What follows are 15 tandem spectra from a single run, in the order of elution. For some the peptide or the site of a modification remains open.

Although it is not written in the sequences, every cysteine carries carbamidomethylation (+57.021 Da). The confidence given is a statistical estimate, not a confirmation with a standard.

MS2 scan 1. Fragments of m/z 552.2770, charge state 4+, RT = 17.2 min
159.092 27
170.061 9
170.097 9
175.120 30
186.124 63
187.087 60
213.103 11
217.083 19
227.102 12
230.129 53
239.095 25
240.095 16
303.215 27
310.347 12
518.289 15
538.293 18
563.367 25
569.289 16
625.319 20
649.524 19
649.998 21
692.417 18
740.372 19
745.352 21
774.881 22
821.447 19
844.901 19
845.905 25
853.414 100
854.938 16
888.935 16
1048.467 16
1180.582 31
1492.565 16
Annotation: 175.120 (y1), 303.215 (y2), 563.367 (y4), 692.417 (y5), 821.447 (y6), 1180.582 (y9), 740.372 (y12 2+), 853.414 (y14 2+), 569.289 (y14 3+), 649.998 (y17 3+), 844.901 (y14-NH3 2+), 230.129 (a2), 186.124 (GK internal), 227.102 (PE internal), 159.092 (imm W)
Proposed sequence: AWGGKPENGKACQEEFIKR selected as M+1 (confident, 99%)
Modifications: only the fixed ones
From protein: Fructose-bisphosphate aldolase (ALDOA, C0H9I1)
Position in protein: 312-330

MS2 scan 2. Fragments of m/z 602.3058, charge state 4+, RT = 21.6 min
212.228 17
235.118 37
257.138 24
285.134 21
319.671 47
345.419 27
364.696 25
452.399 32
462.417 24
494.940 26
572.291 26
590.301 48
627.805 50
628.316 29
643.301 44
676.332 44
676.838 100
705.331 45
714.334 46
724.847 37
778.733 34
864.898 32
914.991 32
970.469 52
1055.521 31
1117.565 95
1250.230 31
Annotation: 590.301 (y4), 705.331 (y5), 970.469 (y7), 1117.565 (y8), 627.805 (y9 2+), 676.332 (y10 2+), 778.733 (y19 3+), 714.334 (b7), 572.291 (y4-H2O), 724.847 (y11-NH3 2+), 235.118 (PH internal), 257.138 (HF-CO internal), 285.134 (HF internal), 676.838 (y10 2+ M+1)
Proposed sequence: APSRNGMLLNPHFHKDWQTR selected as M+1 (likely, 80%); or APSRNGMLLN(+0.98)PHFHKDWQTR (unlikely, 10%)

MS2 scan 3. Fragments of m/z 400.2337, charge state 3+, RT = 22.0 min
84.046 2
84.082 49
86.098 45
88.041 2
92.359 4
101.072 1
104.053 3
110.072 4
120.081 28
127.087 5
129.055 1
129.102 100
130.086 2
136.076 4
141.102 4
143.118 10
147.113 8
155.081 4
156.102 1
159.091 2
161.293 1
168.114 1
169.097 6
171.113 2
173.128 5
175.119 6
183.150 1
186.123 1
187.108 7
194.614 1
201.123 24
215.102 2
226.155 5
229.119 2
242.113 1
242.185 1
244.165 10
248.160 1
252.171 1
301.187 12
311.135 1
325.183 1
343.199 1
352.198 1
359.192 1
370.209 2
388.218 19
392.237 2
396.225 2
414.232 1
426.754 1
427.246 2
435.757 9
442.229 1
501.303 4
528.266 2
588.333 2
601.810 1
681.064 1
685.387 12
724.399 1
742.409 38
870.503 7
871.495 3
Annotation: 147.113 (y1), 244.165 (y2), 301.187 (y3), 388.218 (y4), 194.614 (y4 2+), 501.303 (y5), 588.333 (y6), 685.387 (y7), 343.199 (y7 2+), 742.409 (y8), 870.503 (y9), 435.757 (y9 2+), 215.102 (b2), 129.102 (y1-H2O), 130.086 (y1-NH3), 226.155 (y2-H2O), 370.209 (y4-H2O), 724.399 (y8-H2O), 426.754 (y9-H2O 2+), 427.246 (y9-NH3 2+), 187.108 (a2), 242.113 (GPS internal), 414.232 (DIKG internal), 442.229 (PSISG internal), 84.082 (imm K-NH3), 86.098 (imm L/I), 88.041 (imm D)
Proposed sequence: VDIKGPSISGPK selected as M+1 (confident, 99%)
Modifications: none

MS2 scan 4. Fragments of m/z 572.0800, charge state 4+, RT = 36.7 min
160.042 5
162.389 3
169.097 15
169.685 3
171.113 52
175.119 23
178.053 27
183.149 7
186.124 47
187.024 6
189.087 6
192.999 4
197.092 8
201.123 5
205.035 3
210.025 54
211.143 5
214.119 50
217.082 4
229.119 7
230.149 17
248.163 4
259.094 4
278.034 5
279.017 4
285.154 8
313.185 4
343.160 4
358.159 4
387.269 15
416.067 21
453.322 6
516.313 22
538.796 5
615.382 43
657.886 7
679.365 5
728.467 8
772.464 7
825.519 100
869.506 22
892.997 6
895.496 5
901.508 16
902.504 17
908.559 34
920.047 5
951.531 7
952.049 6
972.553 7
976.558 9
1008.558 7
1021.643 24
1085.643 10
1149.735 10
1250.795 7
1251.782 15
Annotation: 175.119 (y1), 387.269 (y3), 516.313 (y4), 615.382 (y5), 728.467 (y6), 825.519 (y7), 972.553 (y8), 1085.643 (y9), 772.464 (y13 2+), 901.508 (y15 2+), 171.113 (b2), 908.559 (y8-CH4SO), 1021.643 (y9-CH4SO), 1149.735 (y10-CH4SO), 869.506 (y15-CH4SO 2+), 892.997 (y15-NH3 2+), 285.154 (AVN internal), 313.185 (VNV internal), 343.160 (NVE internal), 358.159 (VEE internal)
Proposed sequence: VAVNVEETKTKLM(+15.99)PIVEIVR selected as M+1 (confident, 98%)
Modifications: oxidation on M13

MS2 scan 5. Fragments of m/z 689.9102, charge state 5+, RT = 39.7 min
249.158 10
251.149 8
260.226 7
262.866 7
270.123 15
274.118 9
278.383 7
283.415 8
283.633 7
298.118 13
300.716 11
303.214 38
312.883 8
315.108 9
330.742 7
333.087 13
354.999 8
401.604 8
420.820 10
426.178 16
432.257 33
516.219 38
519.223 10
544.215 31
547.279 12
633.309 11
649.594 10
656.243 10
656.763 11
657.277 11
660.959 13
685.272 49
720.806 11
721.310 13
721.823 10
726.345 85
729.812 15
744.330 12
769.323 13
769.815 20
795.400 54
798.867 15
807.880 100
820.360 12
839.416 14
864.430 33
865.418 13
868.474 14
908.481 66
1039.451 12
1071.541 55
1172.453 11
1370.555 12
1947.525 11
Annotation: 303.214 (y2), 432.257 (y3), 547.279 (y4), 795.400 (y6), 908.481 (y7), 1071.541 (y8), 633.309 (y10 2+), 726.345 (y12 2+), 807.880 (y13 2+), 864.430 (y14 2+), 798.867 (y13-H2O 2+), 298.118 (b2-NH3), 426.178 (b3-NH3), 656.763 (b10-H2O 2+), 685.272 (b11-H2O 2+), 251.149 (HL internal), 333.087 (CDG internal)
Proposed sequence: QWQCTTHLCDGVCAIYGEGHYITFDEKR selected as M+1 (probable, 90%)
Modifications: only the fixed ones

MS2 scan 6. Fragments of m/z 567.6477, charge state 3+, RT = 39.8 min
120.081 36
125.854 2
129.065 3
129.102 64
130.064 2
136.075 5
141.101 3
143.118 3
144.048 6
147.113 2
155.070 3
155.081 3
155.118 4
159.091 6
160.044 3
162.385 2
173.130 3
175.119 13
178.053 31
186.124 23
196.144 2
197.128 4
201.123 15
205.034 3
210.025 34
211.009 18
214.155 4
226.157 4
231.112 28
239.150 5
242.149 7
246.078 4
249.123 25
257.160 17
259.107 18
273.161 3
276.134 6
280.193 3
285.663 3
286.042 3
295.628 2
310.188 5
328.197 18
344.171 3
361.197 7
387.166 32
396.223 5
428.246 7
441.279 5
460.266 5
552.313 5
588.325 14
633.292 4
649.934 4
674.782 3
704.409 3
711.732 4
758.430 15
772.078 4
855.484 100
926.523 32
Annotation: 175.119 (y1), 361.197 (y2), 460.266 (y3), 588.325 (y4), 758.430 (y6), 855.484 (y7), 428.246 (y7 2+), 926.523 (y8), 344.171 (y2-NH3), 259.107 (b2-H2O), 387.166 (b3-H2O), 249.123 (a2), 129.065 (AG internal), 155.081 (PG internal), 186.124 (GK internal), 214.155 (QI-CO internal), 242.149 (QI internal), 257.160 (AGK internal), 276.134 (FQ internal), 328.197 (AGKA internal), 396.223 (PGLQ internal), 120.081 (imm F), 159.091 (imm W)
Proposed sequence: EFQIAGKAPGLQVWR selected as M+1 (confident, 99%)
Modifications: none
From protein: Gelsolin (LOC106584171, A0A1S3PAL0)
Position in protein: 6-20

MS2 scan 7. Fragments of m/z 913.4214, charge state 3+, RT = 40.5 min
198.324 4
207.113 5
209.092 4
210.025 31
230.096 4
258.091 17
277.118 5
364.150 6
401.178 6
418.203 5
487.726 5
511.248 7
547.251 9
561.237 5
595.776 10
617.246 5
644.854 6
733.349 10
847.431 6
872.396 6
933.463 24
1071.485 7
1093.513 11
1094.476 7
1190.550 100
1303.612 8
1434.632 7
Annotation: 418.203 (y3), 547.251 (y4), 733.349 (y6), 933.463 (y8), 1093.513 (y9), 1190.550 (y10), 595.776 (y10 2+), 1303.612 (y11), 561.237 (b5), 872.396 (b8), 1071.485 (b10), 1434.632 (b13), 401.178 (y3-NH3), 230.096 (CP-CO internal), 258.091 (CP internal), 277.118 (FE internal), 364.150 (SFE internal), 511.248 (PDVAQ internal)
Proposed sequence: NKASCPDVAQSFEIPCSLSVENER selected as M+1 (probable, 90%)
Modifications: only the fixed ones

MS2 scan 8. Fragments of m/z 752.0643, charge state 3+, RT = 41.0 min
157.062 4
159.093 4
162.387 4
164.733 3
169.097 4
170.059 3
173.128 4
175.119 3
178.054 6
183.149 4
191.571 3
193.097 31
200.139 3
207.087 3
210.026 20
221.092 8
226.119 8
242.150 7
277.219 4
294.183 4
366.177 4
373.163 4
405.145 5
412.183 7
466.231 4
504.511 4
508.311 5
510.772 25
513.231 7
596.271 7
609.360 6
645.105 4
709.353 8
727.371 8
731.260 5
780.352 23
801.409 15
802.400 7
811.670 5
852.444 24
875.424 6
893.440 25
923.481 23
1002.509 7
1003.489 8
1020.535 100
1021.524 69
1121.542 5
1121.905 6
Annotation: 294.183 (y2), 508.311 (y4), 609.360 (y5), 852.444 (y8), 923.481 (y9), 1020.535 (y10), 510.772 (y10 2+), 221.092 (b2), 780.352 (b7), 893.440 (b8), 405.145 (b4-H2O), 875.424 (b8-H2O), 1003.489 (b9-H2O), 193.097 (a2), 169.097 (PA internal), 226.119 (PAG internal), 242.150 (QI internal), 412.183 (PAGGE internal), 513.231 (PAGGET internal)
Proposed sequence: GYSDKTQIQVLPAGGETTLFK selected as M+1 (probable, 90%)
Modifications: none

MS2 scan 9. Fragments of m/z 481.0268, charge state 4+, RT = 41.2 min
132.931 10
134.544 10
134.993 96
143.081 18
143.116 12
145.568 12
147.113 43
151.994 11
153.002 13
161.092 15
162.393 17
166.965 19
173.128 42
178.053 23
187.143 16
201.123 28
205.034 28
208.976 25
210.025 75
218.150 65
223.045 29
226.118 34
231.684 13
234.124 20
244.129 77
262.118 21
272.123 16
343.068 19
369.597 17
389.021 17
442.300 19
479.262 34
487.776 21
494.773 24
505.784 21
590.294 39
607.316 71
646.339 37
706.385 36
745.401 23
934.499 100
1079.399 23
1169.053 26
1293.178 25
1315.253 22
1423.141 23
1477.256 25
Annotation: 147.113 (y1), 218.150 (y2), 479.262 (y4), 607.316 (y5), 706.385 (y6), 934.499 (y8), 201.123 (b2), 646.339 (b6), 590.294 (y5-NH3), 173.128 (a2), 442.300 (KTLV internal)
Proposed sequence: ISTDKTLVKDIVQNFAK selected as M+1 (confident, 99%)
Modifications: none
From protein: Coactosin-like protein (cotl1, A0A1S3MNM7)
Position in protein: 94-110

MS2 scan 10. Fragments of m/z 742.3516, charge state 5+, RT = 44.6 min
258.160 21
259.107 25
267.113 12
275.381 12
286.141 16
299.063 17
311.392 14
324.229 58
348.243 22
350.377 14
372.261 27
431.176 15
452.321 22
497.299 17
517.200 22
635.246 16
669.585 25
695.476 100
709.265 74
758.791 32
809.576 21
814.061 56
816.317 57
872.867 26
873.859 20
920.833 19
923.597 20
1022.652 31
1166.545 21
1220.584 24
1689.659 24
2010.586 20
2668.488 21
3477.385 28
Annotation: 372.261 (y3), 695.476 (y6), 348.243 (y6 2+), 923.597 (y8), 1022.652 (y9), 259.107 (b2-H2O), 517.200 (b5-H2O), 286.141 (VAD internal), 324.229 (IPL internal), 452.321 (PLIK internal)
Proposed sequence: EFGNSYWVADVPGCSHECKDCSVVDIPLIKPK selected as M+1 (possible, 60%)

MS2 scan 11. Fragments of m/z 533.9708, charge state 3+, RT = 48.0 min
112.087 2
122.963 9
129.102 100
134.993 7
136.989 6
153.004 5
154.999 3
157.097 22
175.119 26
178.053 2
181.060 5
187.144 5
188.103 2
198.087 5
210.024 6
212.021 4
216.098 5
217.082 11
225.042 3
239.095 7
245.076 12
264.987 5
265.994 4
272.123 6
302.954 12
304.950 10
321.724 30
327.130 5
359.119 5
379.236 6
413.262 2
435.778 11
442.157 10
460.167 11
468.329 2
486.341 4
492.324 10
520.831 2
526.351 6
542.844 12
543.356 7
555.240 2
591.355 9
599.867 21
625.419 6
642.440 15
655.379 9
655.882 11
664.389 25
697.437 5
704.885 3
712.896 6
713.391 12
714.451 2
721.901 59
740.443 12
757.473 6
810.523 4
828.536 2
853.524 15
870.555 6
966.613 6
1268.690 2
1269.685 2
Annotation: 175.119 (y1), 642.440 (y5), 321.724 (y5 2+), 757.473 (y6), 379.236 (y6 2+), 870.555 (y7), 435.778 (y7 2+), 492.324 (y8 2+), 542.844 (y9 2+), 599.867 (y10 2+), 664.389 (y11 2+), 721.901 (y12 2+), 157.097 (b2), 272.123 (b3), 1268.690 (b12), 712.896 (b13 2+), 413.262 (y3-NH3), 526.351 (y4-NH3), 625.419 (y5-NH3), 740.443 (y6-NH3), 853.524 (y7-NH3), 966.613 (y8-NH3), 591.355 (y10-NH3 2+), 655.379 (y11-H2O 2+), 655.882 (y11-NH3 2+), 713.391 (y12-NH3 2+), 129.102 (a2), 188.103 (NT-CO internal), 198.087 (NT-H2O internal), 216.098 (NT internal), 217.082 (DE-CO internal), 245.076 (DE internal), 359.119 (DEN internal), 460.167 (DENT internal), 468.329 (VLVR internal), 112.087 (imm R-NH3), 1269.685 (b12 M+1)
Proposed sequence: GVDENTIIDVLVRR selected as M+1 (probable, 90%)
Modifications: none
From protein: Annexin (ANXA1, B5XCU8)
Position in protein: 51-64

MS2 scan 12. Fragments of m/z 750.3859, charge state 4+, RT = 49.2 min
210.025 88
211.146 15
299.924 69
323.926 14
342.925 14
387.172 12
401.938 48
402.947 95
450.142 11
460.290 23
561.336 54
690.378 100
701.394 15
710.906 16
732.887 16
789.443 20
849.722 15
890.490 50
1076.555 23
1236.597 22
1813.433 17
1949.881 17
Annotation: 460.290 (y4), 561.336 (y5), 690.378 (y6), 789.443 (y7), 890.490 (y8), 1076.555 (y10), 1236.597 (y11)
Proposed sequence: NKKLEPFSPLCIYGICGETVETALTR selected as M+2 (probable, 85%)
Modifications: only the fixed ones
From protein: Serine protease FAM111A isoform X2 (LOC106591898, A0ABM3EAC0)
Position in protein: 171-196

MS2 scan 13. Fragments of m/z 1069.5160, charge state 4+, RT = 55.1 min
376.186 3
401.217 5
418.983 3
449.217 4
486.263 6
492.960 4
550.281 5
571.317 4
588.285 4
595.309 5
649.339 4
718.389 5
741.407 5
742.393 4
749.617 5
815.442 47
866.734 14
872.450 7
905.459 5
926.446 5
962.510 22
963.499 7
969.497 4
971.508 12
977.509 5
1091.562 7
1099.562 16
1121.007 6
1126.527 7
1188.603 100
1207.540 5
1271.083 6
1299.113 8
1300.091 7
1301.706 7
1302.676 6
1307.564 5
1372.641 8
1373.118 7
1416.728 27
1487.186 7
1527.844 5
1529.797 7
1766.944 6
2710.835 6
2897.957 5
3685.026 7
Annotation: 401.217 (y3), 571.317 (y5), 718.389 (y6), 815.442 (y7), 962.510 (y8), 1091.562 (y9), 1188.603 (y10), 1301.706 (y11), 1416.728 (y12), 1529.797 (y13), 741.407 (b7), 872.450 (b8), 971.508 (b9), 486.263 (b9 2+), 1099.562 (b10), 550.281 (b10 2+), 1527.844 (b14), 1271.083 (b22 2+), 866.734 (b23 3+), 1373.118 (b24 2+), 1487.186 (b26 2+), 376.186 (FID internal), 449.217 (FPFG internal)
Proposed sequence: AGLKAHYMVQPLAFHTPDCN(+0.98)CQGFIDLPEFPFGLEPR selected as M+1 (possible, 45%); or AGLKAHYMVQPLAFHTPDCNCQGFIDLPEFPFGLEPR selected as M+2 (unlikely, 25%); or AGLKAHYMVQPLAFHTPDCNCQ(+0.98)GFIDLPEFPFGLEPR selected as M+1 (unlikely, 15%)
From protein: Betaine--homocysteine S-methyltransferase 1 (bhmt, B5DGE7)
Position in protein: 233-269

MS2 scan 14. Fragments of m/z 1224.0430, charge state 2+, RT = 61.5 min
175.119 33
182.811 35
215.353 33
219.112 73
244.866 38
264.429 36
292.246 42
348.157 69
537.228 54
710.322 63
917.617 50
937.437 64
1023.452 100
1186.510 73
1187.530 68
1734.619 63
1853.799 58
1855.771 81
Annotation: 175.119 (y1), 710.322 (y5), 1023.452 (y8), 1186.510 (y9), 1853.799 (y14), 219.112 (b2), 348.157 (b3)
Proposed sequence: FAEMLYNGFWYSPECEFVR selected as M+2 (probable, 90%)
Modifications: only the fixed ones
From protein: Argininosuccinate synthase (ASSY, B5XAP9)
Position in protein: 316-334

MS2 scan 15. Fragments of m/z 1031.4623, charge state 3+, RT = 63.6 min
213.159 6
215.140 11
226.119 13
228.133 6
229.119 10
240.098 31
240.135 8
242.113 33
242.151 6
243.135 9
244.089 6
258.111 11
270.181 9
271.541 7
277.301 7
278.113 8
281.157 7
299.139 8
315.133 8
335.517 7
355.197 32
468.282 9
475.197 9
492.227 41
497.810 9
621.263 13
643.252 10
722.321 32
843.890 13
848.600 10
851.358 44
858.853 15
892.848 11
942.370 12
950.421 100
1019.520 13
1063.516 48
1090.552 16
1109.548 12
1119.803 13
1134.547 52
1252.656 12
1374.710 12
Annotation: 492.227 (y4), 621.263 (y5), 722.321 (y6), 851.358 (y7), 950.421 (y8), 1063.516 (y9), 1134.547 (y10), 215.140 (b2), 475.197 (y4-NH3), 213.159 (IV internal), 229.119 (VE internal), 243.135 (EL internal), 278.113 (YN internal), 315.133 (NAE internal)
Proposed sequence: ITSGYMMMTGMYYNAELAIVETECNAK selected as M+1 (probable, 85%)
Modifications: only the fixed ones
From protein: Alpha-2-HS-glycoprotein 1 (ahsg1, A0A1S3KKE9)
Position in protein: 192-218

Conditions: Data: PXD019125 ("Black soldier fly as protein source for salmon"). Organism(s): Salmo salar. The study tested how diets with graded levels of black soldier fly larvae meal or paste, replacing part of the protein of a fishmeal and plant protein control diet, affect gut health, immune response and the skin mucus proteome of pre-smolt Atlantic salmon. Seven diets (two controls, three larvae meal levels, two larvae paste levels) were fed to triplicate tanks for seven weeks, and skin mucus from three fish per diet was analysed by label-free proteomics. Conditions of this sample: material: skin mucus; time: 7 weeks of feeding. Protease for the digest: trypsin. Recorded with HCD fragmentation (instrument: Q Exactive).